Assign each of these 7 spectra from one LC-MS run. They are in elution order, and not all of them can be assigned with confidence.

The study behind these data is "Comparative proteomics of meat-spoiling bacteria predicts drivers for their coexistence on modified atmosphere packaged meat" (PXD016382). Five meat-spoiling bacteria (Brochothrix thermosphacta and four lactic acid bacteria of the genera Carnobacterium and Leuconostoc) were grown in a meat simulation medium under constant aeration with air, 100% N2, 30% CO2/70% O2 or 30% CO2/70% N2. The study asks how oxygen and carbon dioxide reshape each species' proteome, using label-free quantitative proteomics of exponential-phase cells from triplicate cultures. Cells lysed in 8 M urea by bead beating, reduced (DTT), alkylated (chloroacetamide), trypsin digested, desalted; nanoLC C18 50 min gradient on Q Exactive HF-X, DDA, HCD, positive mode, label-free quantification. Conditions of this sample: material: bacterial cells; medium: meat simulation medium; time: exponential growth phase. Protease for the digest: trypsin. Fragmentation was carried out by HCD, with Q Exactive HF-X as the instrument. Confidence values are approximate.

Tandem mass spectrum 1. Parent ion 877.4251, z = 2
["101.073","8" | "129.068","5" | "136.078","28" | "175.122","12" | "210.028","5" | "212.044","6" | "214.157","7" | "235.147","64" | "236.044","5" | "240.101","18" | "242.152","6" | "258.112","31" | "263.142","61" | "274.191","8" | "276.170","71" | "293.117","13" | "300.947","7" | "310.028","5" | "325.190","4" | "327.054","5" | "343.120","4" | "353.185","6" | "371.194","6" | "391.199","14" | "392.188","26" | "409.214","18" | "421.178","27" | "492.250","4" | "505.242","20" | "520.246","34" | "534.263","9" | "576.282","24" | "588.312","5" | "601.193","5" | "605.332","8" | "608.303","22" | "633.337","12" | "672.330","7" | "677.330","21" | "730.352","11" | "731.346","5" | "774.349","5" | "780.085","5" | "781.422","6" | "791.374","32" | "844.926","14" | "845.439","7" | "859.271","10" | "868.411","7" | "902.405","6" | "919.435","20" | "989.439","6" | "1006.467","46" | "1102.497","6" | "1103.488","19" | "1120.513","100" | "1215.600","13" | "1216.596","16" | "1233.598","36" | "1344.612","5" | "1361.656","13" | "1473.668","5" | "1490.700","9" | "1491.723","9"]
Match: VYEQINSQNTANDTR isolated at M+1
Confidence in the match: firm
What each peak is: y10 at 1120.513, y2 at 276.170, a2 at 235.147, b2 at 263.142, y9 at 1006.467, y11 at 1233.598, b4 at 520.246, y7 at 791.374, internal EQ at 258.112, immonium Y at 136.078, internal YEQ at 421.178, b3 at 392.188, y5 at 576.282, y6 at 677.330, y4 at 505.242, y8 at 919.435, y10-NH3 at 1103.488, internal EQ-H2O at 240.101, y3 at 391.199, internal YE at 293.117, y12 at 1361.656, b5 at 633.337, y1 at 175.122, b6-NH3 at 730.352, y13 at 1490.700, internal YEQI at 534.263, immonium Q at 101.073, y12-H2O++ at 672.330, parent-NH3++ at 868.411, internal QI-CO at 214.157, internal EQI at 371.194, y10-H2O at 1102.497, internal EQI-H2O at 353.185, internal QI at 242.152, y8-NH3 at 902.405, y9-NH3 at 989.439, y13-NH3 at 1473.668, y7-NH3 at 774.349, a4 at 492.250

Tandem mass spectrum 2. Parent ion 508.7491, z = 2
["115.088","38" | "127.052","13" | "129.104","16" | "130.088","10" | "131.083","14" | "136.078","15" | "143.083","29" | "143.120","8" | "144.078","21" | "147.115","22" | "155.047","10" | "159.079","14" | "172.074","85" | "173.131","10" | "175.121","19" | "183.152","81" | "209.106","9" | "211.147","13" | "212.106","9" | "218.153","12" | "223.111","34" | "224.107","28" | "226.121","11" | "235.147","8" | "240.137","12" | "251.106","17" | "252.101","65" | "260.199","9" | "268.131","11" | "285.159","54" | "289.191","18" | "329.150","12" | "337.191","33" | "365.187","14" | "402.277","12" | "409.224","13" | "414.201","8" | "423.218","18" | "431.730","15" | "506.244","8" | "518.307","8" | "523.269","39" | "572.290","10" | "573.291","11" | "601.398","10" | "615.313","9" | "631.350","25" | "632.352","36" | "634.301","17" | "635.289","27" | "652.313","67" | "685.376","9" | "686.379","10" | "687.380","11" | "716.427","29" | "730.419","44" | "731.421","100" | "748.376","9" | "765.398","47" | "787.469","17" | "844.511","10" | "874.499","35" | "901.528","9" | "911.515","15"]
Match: GN(-nh3)PIENSFR
Confidence in the match: tentative
What each peak is: y5 at 652.313, b3 at 252.101, y6 at 765.398, y4 at 523.269, a4 at 337.191, a3 at 224.107, y5-NH3 at 635.289, y1 at 175.121, y7-NH3++ at 423.218, y5-H2O at 634.301, y7++ at 431.730, b4 at 365.187, y3 at 409.224, a2 at 127.052, b2 at 155.047, y6-NH3 at 748.376, y4-NH3 at 506.244

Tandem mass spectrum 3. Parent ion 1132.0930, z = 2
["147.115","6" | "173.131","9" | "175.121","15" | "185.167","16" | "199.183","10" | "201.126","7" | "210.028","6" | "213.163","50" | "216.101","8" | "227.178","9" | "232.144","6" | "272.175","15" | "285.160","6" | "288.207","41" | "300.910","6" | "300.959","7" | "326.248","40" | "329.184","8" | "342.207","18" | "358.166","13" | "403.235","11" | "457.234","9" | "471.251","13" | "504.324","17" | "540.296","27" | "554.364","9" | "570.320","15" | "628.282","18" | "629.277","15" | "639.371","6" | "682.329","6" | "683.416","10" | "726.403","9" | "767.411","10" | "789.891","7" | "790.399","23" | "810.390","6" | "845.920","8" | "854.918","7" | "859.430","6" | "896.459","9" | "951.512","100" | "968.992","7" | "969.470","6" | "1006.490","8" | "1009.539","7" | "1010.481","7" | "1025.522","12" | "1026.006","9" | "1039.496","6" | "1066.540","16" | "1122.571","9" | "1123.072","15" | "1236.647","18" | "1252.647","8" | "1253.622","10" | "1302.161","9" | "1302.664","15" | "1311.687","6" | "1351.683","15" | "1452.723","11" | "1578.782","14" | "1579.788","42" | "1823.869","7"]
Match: LVILDEPMN(deam)GLDPQSVHDLR isolated at M+1
Confidence in the match: good
What each peak is: y8 at 951.512, b2 at 213.163, y2 at 288.207, b3 at 326.248, y4 at 540.296, internal ILD at 342.207, y11 at 1236.647, a2 at 185.167, y9 at 1066.540, parent-NH3++ at 1123.072, y1 at 175.121, y12 at 1351.683, internal LDE at 358.166, internal ILDE at 471.251, y18++ at 1025.522, y3 at 403.235, internal IL-CO at 199.183, y6 at 726.403, b5 at 554.364, internal IL at 227.178, internal QS at 216.101, y15++ at 854.918, y5 at 639.371

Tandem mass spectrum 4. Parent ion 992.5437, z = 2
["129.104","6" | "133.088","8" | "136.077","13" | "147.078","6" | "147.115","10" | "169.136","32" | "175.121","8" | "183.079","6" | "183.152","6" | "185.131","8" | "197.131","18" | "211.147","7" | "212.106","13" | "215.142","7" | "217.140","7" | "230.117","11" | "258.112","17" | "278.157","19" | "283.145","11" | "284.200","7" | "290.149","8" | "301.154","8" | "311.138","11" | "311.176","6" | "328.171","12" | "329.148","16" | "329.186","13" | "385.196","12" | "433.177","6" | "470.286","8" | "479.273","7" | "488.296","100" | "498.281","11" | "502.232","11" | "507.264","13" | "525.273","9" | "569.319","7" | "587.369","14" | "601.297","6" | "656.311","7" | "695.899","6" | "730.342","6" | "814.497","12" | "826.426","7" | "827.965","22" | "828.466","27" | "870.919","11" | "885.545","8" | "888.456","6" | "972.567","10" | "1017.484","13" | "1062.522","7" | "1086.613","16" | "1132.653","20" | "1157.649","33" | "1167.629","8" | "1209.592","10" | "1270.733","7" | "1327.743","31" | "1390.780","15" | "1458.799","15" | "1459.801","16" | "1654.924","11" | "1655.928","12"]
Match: EAGAPVMGIANSAGGIVPIMK isolated at M+1
Confidence in the match: firm
What each peak is: y4 at 488.296, y12 at 1157.649, internal PV-CO at 169.136, y17++ M+1 at 828.466, y17++ at 827.965, y2 at 278.157, internal PV at 197.131, b3 at 258.112, y15 M+1 at 1459.801, y11 at 1086.613, b4 at 329.148, y15 at 1458.799, y5 at 587.369, b6-H2O at 507.264, y17 M+1 at 1655.928, y8 at 814.497, internal PVM at 328.171, internal PVMG at 385.196, y17 at 1654.924, internal PVMGI at 498.281, a3 at 230.117, b4-H2O at 311.138, y10 at 972.567, y1 at 147.115, b6 at 525.273, internal IA at 185.131, a4 at 301.154, y4-H2O at 470.286, b9 at 826.426, y13 at 1270.733, b7 at 656.311, internal PI at 211.147, internal PVMGIA at 569.319, y1-H2O at 129.104, b2-H2O at 183.079, internal PI-CO at 183.152

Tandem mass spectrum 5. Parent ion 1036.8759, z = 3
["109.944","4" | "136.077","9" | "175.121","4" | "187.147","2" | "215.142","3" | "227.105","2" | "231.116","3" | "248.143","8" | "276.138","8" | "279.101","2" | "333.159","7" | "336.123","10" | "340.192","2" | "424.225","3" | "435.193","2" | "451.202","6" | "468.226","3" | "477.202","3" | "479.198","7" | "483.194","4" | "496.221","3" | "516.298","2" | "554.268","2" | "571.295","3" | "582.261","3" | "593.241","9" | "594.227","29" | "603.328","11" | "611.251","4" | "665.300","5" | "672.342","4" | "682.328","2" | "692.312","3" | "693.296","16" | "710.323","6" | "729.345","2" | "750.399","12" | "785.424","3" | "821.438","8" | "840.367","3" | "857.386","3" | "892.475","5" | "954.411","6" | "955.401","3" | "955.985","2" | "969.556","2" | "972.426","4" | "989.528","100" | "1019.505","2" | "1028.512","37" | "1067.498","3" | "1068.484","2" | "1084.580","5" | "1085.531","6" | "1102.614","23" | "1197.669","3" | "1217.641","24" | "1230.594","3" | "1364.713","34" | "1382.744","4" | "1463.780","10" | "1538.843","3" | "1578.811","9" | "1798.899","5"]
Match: ITSQGITAHSSM(ox)PELGVNAIDALLTFYNK isolated at M+1
Confidence in the match: good
What each peak is: immonium Y at 136.077, y9 at 1084.580, y5 at 672.342, y12 at 1382.744, y10 at 1197.669, b12 at 1230.594, y6 at 785.424, y4 at 571.295, b2 at 215.142, y14 at 1538.843, y3 at 424.225, y4-NH3 at 554.268, y8 at 969.556, a2 at 187.147, b19++ at 955.985

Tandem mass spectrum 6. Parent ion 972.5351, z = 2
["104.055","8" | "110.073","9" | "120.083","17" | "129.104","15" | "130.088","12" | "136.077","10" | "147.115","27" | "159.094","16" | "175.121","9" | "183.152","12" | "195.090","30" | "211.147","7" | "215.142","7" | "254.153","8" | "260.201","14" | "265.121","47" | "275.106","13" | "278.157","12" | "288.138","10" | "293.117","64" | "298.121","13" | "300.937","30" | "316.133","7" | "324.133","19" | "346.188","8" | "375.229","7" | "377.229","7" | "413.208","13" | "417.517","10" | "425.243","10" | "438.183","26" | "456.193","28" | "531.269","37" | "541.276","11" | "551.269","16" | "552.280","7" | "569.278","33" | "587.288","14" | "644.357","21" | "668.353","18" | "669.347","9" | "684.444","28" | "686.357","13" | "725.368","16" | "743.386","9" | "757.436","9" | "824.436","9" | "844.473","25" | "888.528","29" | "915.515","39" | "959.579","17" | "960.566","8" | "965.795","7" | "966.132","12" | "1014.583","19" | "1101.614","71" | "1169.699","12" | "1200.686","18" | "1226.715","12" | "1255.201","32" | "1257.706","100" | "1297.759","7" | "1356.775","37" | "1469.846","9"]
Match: EWGTLVGVSVASLIGGANGR isolated at M+1
Confidence in the match: firm
What each peak is: y14 at 1257.706, y12 at 1101.614, y10 at 915.515, y6 at 531.269, y15 at 1356.775, b5-H2O at 569.278, b4-H2O at 456.193, y9 at 844.473, y7 at 644.357, y11 at 1014.583, y13 at 1200.686, b6-H2O at 668.353, immonium W at 159.094, b7-H2O at 725.368, b5 at 587.288, b2-H2O at 298.121, b6 at 686.357, a2 at 288.138, y16 at 1469.846, b8-H2O at 824.436, y1 at 175.121, y8 at 757.436, b7 at 743.386, y3 at 346.188, b2 at 316.133, internal TL at 215.142

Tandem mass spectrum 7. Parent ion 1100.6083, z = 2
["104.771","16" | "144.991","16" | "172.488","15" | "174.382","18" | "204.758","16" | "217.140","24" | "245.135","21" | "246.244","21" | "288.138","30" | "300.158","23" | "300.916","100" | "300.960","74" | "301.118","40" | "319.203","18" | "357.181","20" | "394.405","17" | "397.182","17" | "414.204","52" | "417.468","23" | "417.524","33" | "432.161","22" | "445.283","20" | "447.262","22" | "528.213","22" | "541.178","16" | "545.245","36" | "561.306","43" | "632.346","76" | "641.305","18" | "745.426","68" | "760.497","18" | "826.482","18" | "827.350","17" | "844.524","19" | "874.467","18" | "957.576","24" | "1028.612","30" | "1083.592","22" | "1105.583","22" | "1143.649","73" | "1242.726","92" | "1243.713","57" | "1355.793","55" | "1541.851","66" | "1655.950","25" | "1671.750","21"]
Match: IMNGELGEIVDALVIANQTAK isolated at M+1
Confidence in the match: firm
What each peak is: y12 at 1242.726, y6 at 632.346, y11 at 1143.649, y7 at 745.426, y15 at 1541.851, y13 at 1355.793, internal NGEL at 414.204, y5 at 561.306, internal NGE at 301.118, b5 at 545.245, y10 at 1028.612, a2 at 217.140, y9 at 957.576, internal GEL at 300.158, y4 at 447.262, internal MNGE at 432.161, b5-NH3 at 528.213, b2 at 245.135, internal GELG at 357.181, b6-NH3 at 641.305, y3 at 319.203, y8-H2O at 826.482, b8-NH3 at 827.350